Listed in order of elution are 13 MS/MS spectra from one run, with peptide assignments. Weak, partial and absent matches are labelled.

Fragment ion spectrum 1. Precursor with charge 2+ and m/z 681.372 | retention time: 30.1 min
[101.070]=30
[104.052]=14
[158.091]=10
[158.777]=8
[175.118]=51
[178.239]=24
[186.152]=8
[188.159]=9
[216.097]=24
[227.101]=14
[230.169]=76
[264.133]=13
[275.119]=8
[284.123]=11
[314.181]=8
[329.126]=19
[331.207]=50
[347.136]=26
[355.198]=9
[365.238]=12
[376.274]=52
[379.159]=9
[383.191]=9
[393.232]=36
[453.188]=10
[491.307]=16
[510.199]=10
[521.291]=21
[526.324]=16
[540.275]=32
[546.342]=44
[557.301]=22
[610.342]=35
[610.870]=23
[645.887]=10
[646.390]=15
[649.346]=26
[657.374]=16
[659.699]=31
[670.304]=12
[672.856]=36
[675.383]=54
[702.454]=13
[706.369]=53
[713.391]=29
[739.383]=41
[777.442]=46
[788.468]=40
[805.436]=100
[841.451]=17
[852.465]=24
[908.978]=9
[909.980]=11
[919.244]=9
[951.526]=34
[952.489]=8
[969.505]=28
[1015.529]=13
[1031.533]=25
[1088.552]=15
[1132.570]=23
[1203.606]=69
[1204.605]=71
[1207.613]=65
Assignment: (+229.16)-YQQGVPEGVR 0.99
Matched intensity: 44%
Bond coverage: 8 of 9
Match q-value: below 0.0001
Protein: CAF17 C-terminal domain-containing protein (IBA57, A0ABI7ZZ04)
Location: 333-342
Fragment ions: {"805.436": "b5", "230.169": "tag ion", "706.369": "b4", "175.118": "y1", "331.207": "y3", "777.442": "a5", "393.232": "b1", "672.856": "precursor-NH3(2+)", "540.275": "y5-NH3", "101.070": "Imm-Q", "713.391": "y7", "969.505": "y9", "649.346": "b3", "1031.533": "b7", "557.301": "y5", "521.291": "b2", "841.451": "y8", "1088.552": "b8", "365.238": "a1", "284.123": "internal PEG", "158.091": "y1-NH3", "383.191": "internal GVPE", "952.489": "y9-NH3", "314.181": "y3-NH3"}

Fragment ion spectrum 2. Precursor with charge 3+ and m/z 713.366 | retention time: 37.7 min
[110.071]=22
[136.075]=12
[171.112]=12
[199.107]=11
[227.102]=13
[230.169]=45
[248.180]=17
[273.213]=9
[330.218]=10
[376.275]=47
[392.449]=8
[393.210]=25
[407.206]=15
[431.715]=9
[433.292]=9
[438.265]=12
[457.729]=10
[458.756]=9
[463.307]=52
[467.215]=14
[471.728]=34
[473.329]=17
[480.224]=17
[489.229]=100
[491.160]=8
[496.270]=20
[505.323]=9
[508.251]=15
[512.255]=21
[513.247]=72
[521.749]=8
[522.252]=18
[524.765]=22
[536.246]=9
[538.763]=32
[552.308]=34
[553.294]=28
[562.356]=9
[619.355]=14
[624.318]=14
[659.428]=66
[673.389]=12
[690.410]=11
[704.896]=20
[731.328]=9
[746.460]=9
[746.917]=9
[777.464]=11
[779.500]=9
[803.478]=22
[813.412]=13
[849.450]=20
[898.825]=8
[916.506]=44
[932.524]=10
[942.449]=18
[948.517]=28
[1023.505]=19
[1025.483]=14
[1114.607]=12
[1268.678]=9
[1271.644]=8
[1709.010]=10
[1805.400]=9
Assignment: (+229.16)-EHGPYETYEGSPVSK(+229.16) 0.99
Matched intensity: 42%
Bond coverage: 11 of 14
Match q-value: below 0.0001
Protein: Ribonucleoside-diphosphate reductase (RRM1, A0ABI7ZNT6)
Location: 549-563
Fragment ions: {"513.247": "b7-H2O(2+)", "659.428": "y4", "463.307": "y2", "376.275": "y1", "230.169": "tag ion", "471.728": "b6(2+)", "553.294": "b3", "110.071": "Imm-H", "803.478": "y6", "496.270": "b2", "942.449": "b6", "522.252": "b7(2+)", "407.206": "b5(2+)", "1025.483": "b7-H2O", "813.412": "b5", "136.075": "Imm-Y", "330.218": "y4(2+)", "932.524": "y7", "731.328": "b11-H2O(2+)", "746.460": "y5"}

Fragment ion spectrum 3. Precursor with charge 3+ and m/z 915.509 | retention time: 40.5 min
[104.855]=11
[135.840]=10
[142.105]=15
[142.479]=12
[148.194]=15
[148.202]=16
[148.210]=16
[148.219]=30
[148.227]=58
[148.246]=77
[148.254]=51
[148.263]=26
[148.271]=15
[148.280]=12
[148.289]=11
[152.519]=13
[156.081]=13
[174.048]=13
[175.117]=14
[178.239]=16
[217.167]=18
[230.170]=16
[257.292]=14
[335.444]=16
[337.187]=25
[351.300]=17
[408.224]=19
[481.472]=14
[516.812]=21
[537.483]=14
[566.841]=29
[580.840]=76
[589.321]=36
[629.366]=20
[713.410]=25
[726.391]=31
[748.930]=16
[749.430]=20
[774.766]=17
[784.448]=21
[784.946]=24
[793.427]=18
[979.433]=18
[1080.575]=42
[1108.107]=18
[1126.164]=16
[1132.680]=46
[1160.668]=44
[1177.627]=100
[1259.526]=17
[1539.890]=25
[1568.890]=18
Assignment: (+229.16)-AAPRPAPAAQPPAAAPPSAVGSPAAAPR 0.90
Matched intensity: 46%
Bond coverage: 9 of 27
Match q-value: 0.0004
Protein: CHCH domain-containing protein (CHCHD2, A0ABI7XXQ6)
Location: 24-51
Fragment ions: {"1177.627": "y13", "580.840": "b10(2+)", "1132.680": "a10", "1160.668": "b10", "1080.575": "y12", "589.321": "y13(2+)", "726.391": "y8", "713.410": "b13(2+)", "337.187": "internal PAPA", "784.946": "b15(2+) iso1", "516.812": "b9(2+)", "784.448": "b15(2+)", "749.430": "b14(2+) iso1", "629.366": "b11(2+)", "408.224": "internal PAPAA", "748.930": "b14(2+)", "230.170": "tag ion", "175.117": "y1"}

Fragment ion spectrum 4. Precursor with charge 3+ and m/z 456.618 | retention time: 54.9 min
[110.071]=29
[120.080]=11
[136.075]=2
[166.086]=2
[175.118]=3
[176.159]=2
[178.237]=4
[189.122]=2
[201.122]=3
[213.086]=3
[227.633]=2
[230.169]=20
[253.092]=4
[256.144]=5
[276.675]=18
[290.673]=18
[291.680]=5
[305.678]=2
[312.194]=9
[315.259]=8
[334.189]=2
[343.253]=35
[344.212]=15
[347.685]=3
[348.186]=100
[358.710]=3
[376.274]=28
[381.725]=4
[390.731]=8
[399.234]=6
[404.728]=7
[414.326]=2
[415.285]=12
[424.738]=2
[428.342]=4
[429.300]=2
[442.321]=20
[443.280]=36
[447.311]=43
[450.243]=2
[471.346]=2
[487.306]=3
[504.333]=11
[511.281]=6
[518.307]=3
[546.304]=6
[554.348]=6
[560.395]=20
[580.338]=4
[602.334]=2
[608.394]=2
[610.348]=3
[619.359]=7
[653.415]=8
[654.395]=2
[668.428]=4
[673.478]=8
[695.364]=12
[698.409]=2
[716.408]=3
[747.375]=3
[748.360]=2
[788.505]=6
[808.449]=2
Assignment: (+229.16)-NVHDLLAK(+229.16) 0.99
Matched intensity: 60%
Bond coverage: 7 of 7
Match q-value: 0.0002
Fragment ions: {"348.186": "b4(2+)", "447.311": "y2", "443.280": "b2", "110.071": "Imm-H", "376.274": "y1", "560.395": "y3", "230.169": "tag ion", "290.673": "b3(2+)", "344.212": "b1", "415.285": "a2", "695.364": "b4", "673.478": "y4", "404.728": "b5(2+)", "788.505": "y5", "253.092": "internal HD", "580.338": "b3", "429.300": "y2-H2O", "808.449": "b5"}

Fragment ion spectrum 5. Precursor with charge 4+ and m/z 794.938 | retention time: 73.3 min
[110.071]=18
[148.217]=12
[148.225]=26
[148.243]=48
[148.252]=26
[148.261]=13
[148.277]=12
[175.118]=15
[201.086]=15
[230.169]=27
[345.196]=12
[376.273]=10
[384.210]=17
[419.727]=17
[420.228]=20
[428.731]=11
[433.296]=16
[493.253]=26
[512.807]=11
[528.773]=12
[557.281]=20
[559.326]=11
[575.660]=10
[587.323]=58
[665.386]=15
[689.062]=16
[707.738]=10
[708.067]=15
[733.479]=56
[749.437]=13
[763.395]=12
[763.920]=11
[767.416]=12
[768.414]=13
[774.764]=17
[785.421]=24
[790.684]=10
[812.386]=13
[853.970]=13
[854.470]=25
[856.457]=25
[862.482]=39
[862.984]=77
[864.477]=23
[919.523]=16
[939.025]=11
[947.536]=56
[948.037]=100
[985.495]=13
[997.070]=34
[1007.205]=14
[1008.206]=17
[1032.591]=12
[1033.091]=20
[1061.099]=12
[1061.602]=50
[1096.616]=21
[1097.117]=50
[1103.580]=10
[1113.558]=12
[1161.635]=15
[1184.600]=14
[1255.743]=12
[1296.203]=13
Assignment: (+229.16)-DLEPTAEAGAVGLPESRPETAQPVK(+229.16)R 0.90
Matched intensity: 53%
Bond coverage: 12 of 25
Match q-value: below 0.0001
Protein: ASPSCR1 tether for SLC2A4, UBX domain containing (ASPSCR1, A0ABI7Y162)
Location: 478-503
Fragment ions: {"948.037": "y15(2+) iso1", "862.984": "y13(2+) iso1", "587.323": "b3", "947.536": "y15(2+)", "1097.117": "y19(2+) iso1", "862.482": "y13(2+)", "997.070": "y16(2+)", "230.169": "tag ion", "854.470": "y13-NH3(2+) iso1", "856.457": "b6", "785.421": "b5", "1096.616": "y19(2+)", "1033.091": "y17(2+) iso1", "175.118": "y1", "708.067": "y18(3+) iso1", "1184.600": "b10", "985.495": "b7", "853.970": "y13-NH3(2+)", "749.437": "y11(2+)", "1032.591": "y17(2+)", "345.196": "b1", "1113.558": "b9", "1061.099": "y18(2+)", "767.416": "b5-H2O", "939.025": "y15-NH3(2+)", "559.326": "a3", "790.684": "precursor-NH3(4+)", "707.738": "y18(3+)"}

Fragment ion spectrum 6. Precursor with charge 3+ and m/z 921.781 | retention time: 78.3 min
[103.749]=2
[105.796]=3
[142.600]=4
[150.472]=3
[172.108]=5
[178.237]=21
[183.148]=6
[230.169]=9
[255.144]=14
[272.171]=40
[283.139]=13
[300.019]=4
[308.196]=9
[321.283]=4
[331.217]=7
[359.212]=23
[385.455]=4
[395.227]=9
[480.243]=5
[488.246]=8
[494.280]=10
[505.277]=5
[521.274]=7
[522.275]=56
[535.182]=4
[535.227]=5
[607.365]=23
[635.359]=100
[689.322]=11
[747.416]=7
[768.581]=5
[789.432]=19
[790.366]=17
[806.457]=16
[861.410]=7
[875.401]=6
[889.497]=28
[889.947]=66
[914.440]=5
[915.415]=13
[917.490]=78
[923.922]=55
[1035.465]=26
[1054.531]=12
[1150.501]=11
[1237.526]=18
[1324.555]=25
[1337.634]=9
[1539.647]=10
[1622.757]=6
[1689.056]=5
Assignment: (+229.16)-EYIPGQPPLSQSSDSSATNSSEPR 0.99
Matched intensity: 75%
Bond coverage: 16 of 23
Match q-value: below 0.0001
Protein: Glutamate--tRNA ligase (EPRS1, A0ABI7W2Q3)
Location: 877-900
Fragment ions: {"635.359": "b3", "917.490": "b6", "522.275": "b2", "923.922": "y18(2+)", "272.171": "y2", "889.497": "a6", "1035.465": "y10", "1324.555": "y13", "607.365": "a3", "359.212": "b1", "789.432": "b5", "1237.526": "y12", "790.366": "y7", "255.144": "y2-NH3", "915.415": "y18-NH3(2+)", "283.139": "internal PGQ", "689.322": "y6", "1150.501": "y11", "1539.647": "y15", "494.280": "a2", "395.227": "internal PPLS", "308.196": "internal PPL", "230.169": "tag ion", "488.246": "y4", "331.217": "a1", "861.410": "y8", "875.401": "y17(2+)"}

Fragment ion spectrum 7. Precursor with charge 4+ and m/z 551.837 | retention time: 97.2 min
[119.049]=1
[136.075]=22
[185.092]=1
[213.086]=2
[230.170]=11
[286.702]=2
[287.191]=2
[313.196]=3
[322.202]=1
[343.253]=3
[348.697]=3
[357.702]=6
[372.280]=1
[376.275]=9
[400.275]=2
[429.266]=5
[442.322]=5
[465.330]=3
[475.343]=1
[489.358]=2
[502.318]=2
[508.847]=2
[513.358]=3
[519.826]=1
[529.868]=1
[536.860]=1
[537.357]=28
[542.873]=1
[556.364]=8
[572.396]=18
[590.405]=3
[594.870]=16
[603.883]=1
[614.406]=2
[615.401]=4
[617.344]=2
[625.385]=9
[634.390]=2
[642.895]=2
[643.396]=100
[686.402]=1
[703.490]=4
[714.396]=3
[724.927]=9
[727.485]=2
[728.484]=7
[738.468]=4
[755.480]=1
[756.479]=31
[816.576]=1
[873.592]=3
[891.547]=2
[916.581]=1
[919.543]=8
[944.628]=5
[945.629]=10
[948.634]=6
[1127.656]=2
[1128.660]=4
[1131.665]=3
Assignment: (+229.16)-LVNSLYPDGSK(+229.16)PVK(+229.16) 0.99
Matched intensity: 80%
Bond coverage: 13 of 13
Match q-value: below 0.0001
Protein: Transgelin (TAGLN, A0ABI8ADB1)
Location: 94-107
Fragment ions: {"643.396": "b4", "756.479": "b5", "537.357": "y6(2+)", "136.075": "Imm-Y", "572.396": "y3", "594.870": "y7(2+)", "230.170": "tag ion", "376.275": "y1", "625.385": "b4-H2O", "724.927": "y9(2+)", "556.364": "b3", "919.543": "b6", "728.484": "a5", "429.266": "y8(3+)", "442.322": "b2", "738.468": "b5-H2O", "615.401": "a4", "714.396": "internal PDGSK(+229.16)", "465.330": "y4(2+)", "343.253": "b1", "891.547": "a6", "634.390": "y8-H2O(2+)", "213.086": "internal PD", "617.344": "internal DGSK(+229.16)", "502.318": "internal GSK(+229.16)", "286.702": "y3(2+)", "508.847": "y5(2+)", "185.092": "internal PD-CO", "475.343": "y2"}

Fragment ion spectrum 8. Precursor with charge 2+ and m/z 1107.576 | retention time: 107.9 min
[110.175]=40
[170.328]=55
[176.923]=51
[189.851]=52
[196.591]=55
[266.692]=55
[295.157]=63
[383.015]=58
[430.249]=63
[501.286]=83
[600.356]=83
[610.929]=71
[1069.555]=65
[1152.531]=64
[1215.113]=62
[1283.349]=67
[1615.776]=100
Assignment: (+229.16)-AEAVPLSTSADDTPEVLNR 0.60
Fragment ions: {"501.286": "b3", "600.356": "b4", "430.249": "b2"}

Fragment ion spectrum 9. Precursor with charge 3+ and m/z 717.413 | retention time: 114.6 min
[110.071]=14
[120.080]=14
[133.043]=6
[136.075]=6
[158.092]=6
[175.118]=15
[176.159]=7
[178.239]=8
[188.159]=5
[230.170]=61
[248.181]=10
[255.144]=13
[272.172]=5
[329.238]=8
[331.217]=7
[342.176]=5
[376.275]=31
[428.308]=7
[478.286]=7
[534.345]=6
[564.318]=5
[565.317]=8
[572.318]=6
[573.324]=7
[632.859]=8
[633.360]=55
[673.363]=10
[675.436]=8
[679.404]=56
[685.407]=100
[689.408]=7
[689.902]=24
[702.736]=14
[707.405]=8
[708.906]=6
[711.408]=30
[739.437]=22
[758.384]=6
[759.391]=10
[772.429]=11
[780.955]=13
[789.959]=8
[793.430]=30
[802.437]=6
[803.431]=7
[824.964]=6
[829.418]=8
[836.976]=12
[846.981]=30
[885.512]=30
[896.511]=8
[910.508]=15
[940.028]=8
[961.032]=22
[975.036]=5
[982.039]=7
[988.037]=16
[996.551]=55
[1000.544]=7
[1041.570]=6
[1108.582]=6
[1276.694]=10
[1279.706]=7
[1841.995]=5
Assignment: (+229.16)-TFSLDK(+229.16)DIVTNVSPR 0.99
Matched intensity: 53%
Bond coverage: 13 of 14
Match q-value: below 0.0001
Protein: Dihydropyrimidine dehydrogenase [NADP(+)] (DPYD, A0ABI7YEE6)
Location: 575-589
Fragment ions: {"230.170": "tag ion", "679.404": "y10(2+)", "633.360": "b7(2+)", "846.981": "b11(2+)", "711.408": "precursor-H2O(3+)", "793.430": "b5", "885.512": "y8", "689.902": "b8(2+)", "739.437": "b9(2+)", "175.118": "y1", "910.508": "y14(2+)", "120.080": "Imm-F", "780.955": "b10-H2O(2+)", "255.144": "y2-NH3", "836.976": "y13(2+)", "772.429": "y7", "673.363": "y6", "565.317": "b3", "789.959": "b10(2+)", "940.028": "b13(2+)", "896.511": "b12(2+)", "1000.544": "y9", "331.217": "b1", "478.286": "b2", "572.318": "y5", "158.092": "y1-NH3", "272.172": "y2", "342.176": "y3-NH3"}

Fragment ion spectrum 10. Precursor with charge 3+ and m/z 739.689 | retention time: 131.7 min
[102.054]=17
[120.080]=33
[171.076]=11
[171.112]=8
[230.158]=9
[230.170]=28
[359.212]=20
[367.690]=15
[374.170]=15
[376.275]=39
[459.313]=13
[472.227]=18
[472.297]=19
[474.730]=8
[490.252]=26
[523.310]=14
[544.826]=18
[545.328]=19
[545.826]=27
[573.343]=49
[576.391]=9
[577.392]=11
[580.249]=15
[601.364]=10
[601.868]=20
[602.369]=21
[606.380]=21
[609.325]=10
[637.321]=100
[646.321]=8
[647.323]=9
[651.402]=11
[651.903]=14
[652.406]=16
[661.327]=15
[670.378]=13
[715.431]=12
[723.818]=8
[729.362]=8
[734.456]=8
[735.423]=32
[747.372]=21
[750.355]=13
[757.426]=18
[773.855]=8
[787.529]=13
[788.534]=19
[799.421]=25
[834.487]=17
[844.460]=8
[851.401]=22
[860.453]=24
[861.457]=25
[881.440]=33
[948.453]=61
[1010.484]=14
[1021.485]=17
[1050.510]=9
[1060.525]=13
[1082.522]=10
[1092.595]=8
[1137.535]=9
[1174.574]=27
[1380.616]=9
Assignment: (+229.16)-EMFPFEASTPTGISASC(+57.02)R 0.99
Matched intensity: 35%
Bond coverage: 9 of 17
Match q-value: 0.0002
Protein: Thymopoietin (TMPO, A0ABI7Z763)
Location: 315-332
Fragment ions: {"637.321": "b3", "948.453": "y9", "120.080": "Imm-F", "881.440": "b5", "230.170": "tag ion", "490.252": "b2", "851.401": "y8", "359.212": "b1", "102.054": "Imm-E", "580.249": "y5", "374.170": "internal PFE", "1010.484": "b6", "750.355": "y7", "609.325": "a3", "474.730": "y9(2+)"}
Looks chimeric with: (+229.16)-ELTPSSTDNFVEFM(+15.99)K(+229.16) [z=3] - y1 376.275, b2 472.297, y2 523.310, b3 573.343, y3 670.378, b5 757.426, y4 799.421, b6 844.460, b9 1174.574

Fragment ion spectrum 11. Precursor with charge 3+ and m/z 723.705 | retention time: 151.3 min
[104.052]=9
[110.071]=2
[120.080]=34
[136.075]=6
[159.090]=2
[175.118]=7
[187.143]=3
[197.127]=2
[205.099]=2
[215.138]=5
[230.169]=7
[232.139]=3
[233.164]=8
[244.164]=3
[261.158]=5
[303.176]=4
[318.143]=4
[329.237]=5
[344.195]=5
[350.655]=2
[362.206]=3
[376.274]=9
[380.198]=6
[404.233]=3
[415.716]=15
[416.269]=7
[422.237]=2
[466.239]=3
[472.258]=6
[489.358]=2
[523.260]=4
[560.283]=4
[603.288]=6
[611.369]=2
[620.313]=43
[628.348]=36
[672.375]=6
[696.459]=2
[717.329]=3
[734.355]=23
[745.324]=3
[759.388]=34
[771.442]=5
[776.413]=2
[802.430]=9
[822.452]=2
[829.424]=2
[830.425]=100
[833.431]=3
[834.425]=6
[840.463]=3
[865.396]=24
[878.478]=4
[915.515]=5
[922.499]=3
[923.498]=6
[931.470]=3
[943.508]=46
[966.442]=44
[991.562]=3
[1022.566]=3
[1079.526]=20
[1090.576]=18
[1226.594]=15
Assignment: (+229.16)-VSPDMAIFITMNPGYAGR 0.99
Matched intensity: 82%
Bond coverage: 16 of 17
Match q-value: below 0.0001
Protein: AAA+ ATPase domain-containing protein (DYNC1H1, A0ABI7XU61)
Location: 2008-2025
Fragment ions: {"830.425": "b6", "943.508": "b7", "966.442": "y9", "620.313": "y6", "628.348": "b4", "759.388": "b5", "120.080": "Imm-F", "865.396": "y8", "734.355": "y7", "1079.526": "y10", "1090.576": "b8", "1226.594": "y11", "802.430": "a6", "104.052": "Imm-M", "233.164": "internal IF-CO", "230.169": "tag ion", "416.269": "b2", "175.118": "y1", "136.075": "Imm-Y", "603.288": "y6-NH3", "915.515": "a7", "261.158": "internal IF", "329.237": "b1", "344.195": "internal FIT-H2O", "215.138": "internal IT", "303.176": "y3", "523.260": "y5", "318.143": "internal PGY", "362.206": "internal FIT", "466.239": "y4", "717.329": "y7-NH3", "187.143": "internal IT-CO", "232.139": "y2", "197.127": "internal IT-H2O"}

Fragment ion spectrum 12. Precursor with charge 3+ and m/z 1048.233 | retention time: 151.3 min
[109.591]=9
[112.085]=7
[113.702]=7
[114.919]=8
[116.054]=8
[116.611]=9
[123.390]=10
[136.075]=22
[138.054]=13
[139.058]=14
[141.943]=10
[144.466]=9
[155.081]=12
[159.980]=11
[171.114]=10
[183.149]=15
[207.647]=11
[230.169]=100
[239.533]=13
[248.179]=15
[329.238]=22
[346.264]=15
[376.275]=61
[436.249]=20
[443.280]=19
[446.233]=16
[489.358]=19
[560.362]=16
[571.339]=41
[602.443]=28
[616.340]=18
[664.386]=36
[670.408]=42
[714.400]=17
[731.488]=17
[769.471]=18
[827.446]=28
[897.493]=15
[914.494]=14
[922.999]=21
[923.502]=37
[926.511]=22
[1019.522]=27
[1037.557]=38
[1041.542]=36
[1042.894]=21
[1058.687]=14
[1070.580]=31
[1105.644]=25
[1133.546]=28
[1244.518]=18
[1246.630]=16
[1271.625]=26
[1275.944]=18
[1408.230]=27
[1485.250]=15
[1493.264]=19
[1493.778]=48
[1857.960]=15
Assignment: (+229.16)-VNQVVWDLDRPLEEDC(+57.02)TLELLK(+229.16) 0.99
Matched intensity: 43%
Bond coverage: 13 of 21
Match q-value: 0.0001
Protein: threonine--tRNA ligase (TARS1, A0ABI7Z6J8)
Location: 122-143
Fragment ions: {"230.169": "tag ion", "376.275": "y1", "670.408": "b4", "571.339": "b3", "923.502": "y13(2+) iso1", "1070.580": "b7", "602.443": "y3", "1019.522": "b15(2+)", "1105.644": "y7", "329.238": "b1", "922.999": "y13(2+)", "443.280": "b2", "489.358": "y2", "769.471": "b5", "731.488": "y4", "897.493": "b13(2+)", "914.494": "y13-NH3(2+)", "112.085": "Imm-R-NH3"}
Looks chimeric with: (+229.16)-SALYYVDLTGGQC(+57.02)ELLSDDSLAVSSPR [z=3] - y4 446.233, y6 616.340, b4 664.386, b5 827.446, b6 926.511, b7 1041.542, y11 1133.546, y12 1246.630

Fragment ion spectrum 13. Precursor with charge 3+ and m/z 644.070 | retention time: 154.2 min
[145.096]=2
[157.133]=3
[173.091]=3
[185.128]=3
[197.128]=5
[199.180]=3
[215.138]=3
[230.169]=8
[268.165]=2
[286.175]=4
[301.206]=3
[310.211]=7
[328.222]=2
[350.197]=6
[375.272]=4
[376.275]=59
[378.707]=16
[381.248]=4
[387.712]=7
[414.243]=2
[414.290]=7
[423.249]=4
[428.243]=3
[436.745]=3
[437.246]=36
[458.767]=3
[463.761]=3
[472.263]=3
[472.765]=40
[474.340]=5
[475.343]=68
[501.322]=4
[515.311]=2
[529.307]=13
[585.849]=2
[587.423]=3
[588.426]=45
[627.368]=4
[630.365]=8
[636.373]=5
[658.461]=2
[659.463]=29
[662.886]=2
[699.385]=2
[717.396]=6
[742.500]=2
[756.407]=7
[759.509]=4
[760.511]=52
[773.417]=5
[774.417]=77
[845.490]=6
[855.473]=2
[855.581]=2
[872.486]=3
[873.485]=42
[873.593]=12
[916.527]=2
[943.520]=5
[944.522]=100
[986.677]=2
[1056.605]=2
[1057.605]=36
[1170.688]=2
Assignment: (+229.16)-AISESGVALITALVK(+229.16) 0.99
Matched intensity: 76%
Bond coverage: 14 of 14
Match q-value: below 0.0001
Fragment ions: {"944.522": "b8", "774.417": "b6", "475.343": "y2", "376.275": "y1", "760.511": "y5", "588.426": "y3", "873.485": "b7", "1057.605": "b9", "659.463": "y4", "873.593": "y6", "630.365": "b4", "230.169": "tag ion", "756.407": "b6-H2O", "310.211": "internal LIT-H2O", "414.290": "b2", "845.490": "a7", "717.396": "b5", "197.128": "internal IT-H2O", "286.175": "internal ITA", "501.322": "b3", "173.091": "internal TA", "215.138": "internal IT", "157.133": "internal AL-CO", "185.128": "internal AL", "301.206": "b1", "268.165": "internal ITA-H2O", "1170.688": "b10", "328.222": "internal LIT", "742.500": "y5-H2O", "855.581": "y6-H2O", "145.096": "internal TA-CO", "699.385": "b5-H2O", "986.677": "y7", "916.527": "a8", "855.473": "b7-H2O"}

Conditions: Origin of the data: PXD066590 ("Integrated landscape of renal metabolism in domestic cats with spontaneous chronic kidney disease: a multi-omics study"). Organism: Felis catus. Sample details: material: kidney cortex. Proteins were proteolysed with trypsin. The measurements were made on Orbitrap Fusion Lumos.